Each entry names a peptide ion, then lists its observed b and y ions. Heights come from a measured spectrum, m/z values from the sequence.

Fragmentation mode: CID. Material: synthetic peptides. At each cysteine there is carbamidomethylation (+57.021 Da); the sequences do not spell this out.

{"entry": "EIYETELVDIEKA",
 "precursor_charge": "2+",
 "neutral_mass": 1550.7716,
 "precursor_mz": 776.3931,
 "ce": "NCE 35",
 "peaks": [[1334.636, 36, "b11"], [1309.652, 27, "y11"], [1205.594, 22, "b10"], [1146.589, 20, "y10"], [1092.510, 14, "b9"], [1017.546, 41, "y9"], [977.483, 58, "b8"], [916.499, 28, "y8"], [878.414, 23, "b7"], [787.456, 30, "y7"], [765.330, 9, "b6"], [731.869, 29, "b12^2+"], [711.872, 4, "y12^2+"], [674.372, 45, "y6"], [655.330, 31, "y11^2+"], [636.288, 8, "b5"], [575.304, 100, "y5"], [573.798, 2, "y10^2+"], [535.240, 7, "b4"], [460.277, 14, "y4"], [406.197, 2, "b3"], [394.232, 3, "y7^2+"], [347.193, 14, "y3"], [243.134, 3, "b2"], [218.150, 1, "y2"]]}

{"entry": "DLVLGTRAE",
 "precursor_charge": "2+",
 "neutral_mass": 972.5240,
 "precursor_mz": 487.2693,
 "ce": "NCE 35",
 "peaks": [[826.478, 13, "b8"], [755.441, 15, "b7"], [745.420, 22, "y7"], [646.352, 100, "y6"], [599.340, 5, "b6"], [533.268, 100, "y5"], [498.292, 6, "b5"], [476.246, 15, "y4"], [441.271, 53, "b4"], [429.756, 2, "y8^2+"], [413.743, 9, "b8^2+"], [378.224, 2, "b7^2+"], [375.199, 8, "y3"], [373.214, 18, "y7^2+"], [328.187, 80, "b3"], [323.680, 2, "y6^2+"], [229.118, 42, "b2"], [219.098, 8, "y2"], [148.060, 4, "y1"]]}

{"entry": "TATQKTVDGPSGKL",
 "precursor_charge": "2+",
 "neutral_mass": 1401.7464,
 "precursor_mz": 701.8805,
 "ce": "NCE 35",
 "peaks": [[1230.669, 4, "y12"], [1143.564, 5, "b12"], [1129.621, 3, "y11"], [1086.543, 6, "b11"], [1001.563, 15, "y10"], [999.511, 2, "b10"], [902.458, 3, "b9"], [873.468, 32, "y9"], [845.436, 87, "b8"], [772.420, 10, "y8"], [730.409, 10, "b7"], [673.352, 23, "y7"], [651.357, 5, "y13^2+"], [636.333, 12, "b13^2+"], [631.341, 8, "b6"], [615.838, 40, "y12^2+"], [572.286, 2, "b12^2+"], [565.314, 3, "y11^2+"], [558.325, 100, "y6"], [530.293, 6, "b5"], [501.303, 6, "y5"], [500.259, 2, "b10^2+"], [404.250, 4, "y4"], [402.198, 3, "b4"], [317.218, 4, "y3"], [274.140, 1, "b3"], [260.197, 2, "y2"]]}

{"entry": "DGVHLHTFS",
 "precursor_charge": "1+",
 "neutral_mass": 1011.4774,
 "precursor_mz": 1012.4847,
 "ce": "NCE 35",
 "peaks": [[907.442, 100, "b8"], [897.458, 89, "y8"], [840.436, 1, "y7"], [760.374, 55, "b7"], [741.368, 22, "y6"], [659.326, 54, "b6"], [604.309, 11, "y5"], [522.267, 38, "b5"], [491.225, 19, "y4"], [409.183, 9, "b4"]]}

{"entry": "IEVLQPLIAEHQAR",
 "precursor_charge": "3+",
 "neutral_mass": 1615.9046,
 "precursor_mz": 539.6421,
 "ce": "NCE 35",
 "peaks": [[1034.574, 3, "y9"], [752.418, 23, "y13^2+"], [711.353, 2, "y6"], [687.896, 100, "y12^2+"], [686.385, 1, "b12^2+"], [680.398, 4, "b6"], [640.316, 1, "y5"], [638.362, 30, "y11^2+"], [583.345, 3, "b5"], [581.820, 8, "y10^2+"], [517.791, 22, "y9^2+"], [511.274, 2, "y4"], [455.286, 3, "b4"], [342.202, 7, "b3"], [243.134, 22, "b2"]]}

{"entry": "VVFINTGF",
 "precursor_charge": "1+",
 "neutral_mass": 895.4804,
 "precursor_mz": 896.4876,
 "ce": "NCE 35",
 "peaks": [[797.419, 5, "y7"], [731.409, 62, "b7"], [698.351, 100, "y6"], [674.387, 100, "b6"], [573.340, 54, "b5"], [551.282, 39, "y5"], [459.297, 38, "b4"], [438.198, 28, "y4"], [346.213, 23, "b3"], [324.155, 3, "y3"]]}

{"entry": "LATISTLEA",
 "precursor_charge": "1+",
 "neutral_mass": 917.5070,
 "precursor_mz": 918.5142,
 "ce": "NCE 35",
 "peaks": [[829.467, 100, "b8"], [734.393, 15, "y7"], [700.424, 79, "b7"], [633.345, 12, "y6"], [587.340, 36, "b6"], [520.261, 18, "y5"], [486.292, 9, "b5"], [399.260, 6, "b4"]]}

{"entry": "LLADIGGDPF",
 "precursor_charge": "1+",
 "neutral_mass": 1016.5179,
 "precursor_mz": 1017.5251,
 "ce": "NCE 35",
 "peaks": [[852.446, 4, "b9"], [791.357, 5, "y8"], [755.393, 100, "b8"], [720.320, 5, "y7"], [640.366, 6, "b7"], [605.293, 7, "y6"], [583.345, 4, "b6"], [526.324, 13, "b5"], [413.239, 10, "b4"]]}

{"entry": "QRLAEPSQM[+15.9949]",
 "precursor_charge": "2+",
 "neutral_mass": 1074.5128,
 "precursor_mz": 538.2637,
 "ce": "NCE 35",
 "peaks": [[910.474, 18, "b8"], [791.360, 4, "y7"], [782.416, 6, "b7"], [695.383, 2, "b6"], [678.276, 2, "y6"], [607.239, 10, "y5"], [598.331, 85, "b5"], [478.197, 100, "y4"], [469.288, 14, "b4"], [455.741, 4, "b8^2+"], [398.251, 3, "b3"], [381.144, 3, "y3"], [294.112, 3, "y2"], [285.167, 4, "b2"], [166.053, 5, "y1"]]}

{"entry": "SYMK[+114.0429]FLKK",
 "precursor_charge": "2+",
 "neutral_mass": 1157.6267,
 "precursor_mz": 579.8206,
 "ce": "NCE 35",
 "peaks": [[1012.528, 37, "b7"], [908.539, 74, "y6"], [884.433, 76, "b6"], [777.498, 63, "y5"], [771.349, 19, "b5"], [624.281, 19, "b4"], [536.305, 32, "y7^2+"], [535.360, 41, "y4"], [506.768, 6, "b7^2+"], [454.773, 100, "y6^2+"], [389.253, 10, "y5^2+"], [388.292, 13, "y3"], [382.143, 4, "b3"], [275.208, 25, "y2"], [251.103, 28, "b2"]]}

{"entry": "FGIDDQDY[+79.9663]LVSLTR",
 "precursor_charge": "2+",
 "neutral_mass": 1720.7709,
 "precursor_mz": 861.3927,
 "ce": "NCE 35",
 "peaks": [[1574.710, 2, "y13"], [1547.667, 5, "b13"], [1446.619, 5, "b12"], [1404.604, 39, "y11"], [1333.535, 6, "b11"], [1289.577, 51, "y10"], [1246.503, 42, "b10"], [1174.550, 7, "y9"], [1147.434, 14, "b9"], [1046.492, 45, "y8"], [1034.350, 8, "b8"], [931.465, 36, "y7"], [791.321, 18, "b7"], [787.859, 13, "y13^2+"], [759.348, 22, "y12^2+"], [702.806, 11, "y11^2+"], [688.435, 33, "y6"], [676.294, 7, "b6"], [645.292, 5, "y10^2+"], [587.779, 7, "y9^2+"], [575.351, 34, "y5"], [548.235, 16, "b5"], [523.750, 2, "y8^2+"], [476.283, 100, "y4"], [433.208, 16, "b4"], [389.251, 15, "y3"], [318.181, 4, "b3"], [276.167, 10, "y2"]]}

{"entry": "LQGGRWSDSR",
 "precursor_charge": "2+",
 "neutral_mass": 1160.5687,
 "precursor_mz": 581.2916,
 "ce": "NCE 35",
 "peaks": [[987.464, 1, "b9"], [900.432, 100, "b8"], [650.289, 1, "y5"], [262.151, 62, "y2"]]}